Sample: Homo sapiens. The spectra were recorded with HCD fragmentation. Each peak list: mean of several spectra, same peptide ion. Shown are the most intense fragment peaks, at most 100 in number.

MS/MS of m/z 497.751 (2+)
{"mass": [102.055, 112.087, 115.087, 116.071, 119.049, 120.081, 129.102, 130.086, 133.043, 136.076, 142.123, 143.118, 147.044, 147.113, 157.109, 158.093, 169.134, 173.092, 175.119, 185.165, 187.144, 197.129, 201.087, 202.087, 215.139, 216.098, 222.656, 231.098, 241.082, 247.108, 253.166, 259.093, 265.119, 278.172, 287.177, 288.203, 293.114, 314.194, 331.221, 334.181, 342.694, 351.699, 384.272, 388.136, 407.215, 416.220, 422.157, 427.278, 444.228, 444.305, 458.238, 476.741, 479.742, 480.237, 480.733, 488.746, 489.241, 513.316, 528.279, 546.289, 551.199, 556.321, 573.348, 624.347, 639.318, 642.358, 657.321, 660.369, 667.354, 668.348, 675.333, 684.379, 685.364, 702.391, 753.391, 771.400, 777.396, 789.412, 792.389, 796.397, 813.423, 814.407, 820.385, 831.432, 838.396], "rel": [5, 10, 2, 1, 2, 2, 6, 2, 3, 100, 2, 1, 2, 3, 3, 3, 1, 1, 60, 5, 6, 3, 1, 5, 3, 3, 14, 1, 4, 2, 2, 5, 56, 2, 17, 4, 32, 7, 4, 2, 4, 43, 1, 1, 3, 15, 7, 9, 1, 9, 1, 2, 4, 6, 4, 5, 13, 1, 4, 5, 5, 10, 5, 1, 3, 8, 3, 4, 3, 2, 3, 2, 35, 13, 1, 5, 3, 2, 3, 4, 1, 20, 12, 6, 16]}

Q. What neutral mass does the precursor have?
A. Result 993.487 Da; calc: (m/z − 1.00728) × 2.

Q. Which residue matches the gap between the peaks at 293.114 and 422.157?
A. That is a gap of 129.043, so it matches glutamate (E) (residue mass 129.043).

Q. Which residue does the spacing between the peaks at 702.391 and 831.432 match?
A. It works out to 129.041, which fits glutamate (E) (residue mass 129.043).

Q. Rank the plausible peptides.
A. YEEEIRR (prob. 99%)

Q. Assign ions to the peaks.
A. E immonium = 102.055 | R-NH3 immonium = 112.087 | Y immonium = 136.076 | y1-H2O = 157.109 | y1-NH3 = 158.093 | y1 = 175.119 | int EE-CO = 231.098 | int EE-H2O = 241.082 | int EE = 259.093 | a2 = 265.119 | y4-H2O²⁺ = 278.172 | y4²⁺ = 287.177 | b2 = 293.114 | y2-NH3 = 314.194 | y2 = 331.221 | y5-H2O²⁺ = 342.694 | y5²⁺ = 351.699 | int EEE = 388.136 | y6-H2O²⁺ = 407.215 | y6²⁺ = 416.220 | b3 = 422.157 | y3-NH3 = 427.278 | y3 = 444.305 | precursor-H2O²⁺ = 488.746 | precursor-NH3²⁺ = 489.241 | int EEIR = 528.279 | b4 = 551.199 | y4-NH3 = 556.321 | y4 = 573.348 | y5-H2O = 684.379 | y5-NH3 = 685.364 | y5 = 702.391 | a6 = 792.389 | y6-H2O = 813.423 | y6-NH3 = 814.407 | b6 = 820.385 | y6 = 831.432